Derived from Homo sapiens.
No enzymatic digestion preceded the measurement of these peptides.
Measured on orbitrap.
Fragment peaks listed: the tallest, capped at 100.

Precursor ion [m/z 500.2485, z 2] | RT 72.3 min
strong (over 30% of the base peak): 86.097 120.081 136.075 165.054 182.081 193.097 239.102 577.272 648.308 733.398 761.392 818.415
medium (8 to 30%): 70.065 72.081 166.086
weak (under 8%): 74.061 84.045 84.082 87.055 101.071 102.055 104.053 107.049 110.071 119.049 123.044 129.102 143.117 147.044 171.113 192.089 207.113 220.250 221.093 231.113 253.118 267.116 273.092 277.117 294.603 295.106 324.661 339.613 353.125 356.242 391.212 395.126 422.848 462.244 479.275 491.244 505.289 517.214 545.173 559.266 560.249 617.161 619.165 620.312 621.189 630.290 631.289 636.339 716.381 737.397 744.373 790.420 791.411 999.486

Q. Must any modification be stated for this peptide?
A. No modification to report.

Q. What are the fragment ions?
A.
b6 648.31
y1 182.08
b5 577.27
imm(L/I) 86.10
y2 239.10
a7 733.40
imm(Y) 136.08
b7 761.39
b8 818.42
imm(F) 120.08
a8 790.42
int(LG) 171.11
b5-NH3 560.25
int(LG-CO) 143.12
y2-H2O 221.09
prec 999.49
b4 462.24
a6 620.31
prec-H2O++ 491.24
b3 391.21
b7-NH3 744.37
b5-H2O 559.27
b6++ 324.66

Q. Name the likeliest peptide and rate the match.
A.
1. RSFADALGY, 99%

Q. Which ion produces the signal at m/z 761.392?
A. mz=761.392; ion=b7; description=the first 7 residues (RSFADAL), charge 1+

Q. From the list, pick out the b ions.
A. b3, b4, b5, b6, b7 and b8.

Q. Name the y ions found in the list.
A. y1 and y2.

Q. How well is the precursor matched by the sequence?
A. Calculated m/z: 500.2483; error: +0.3 ppm.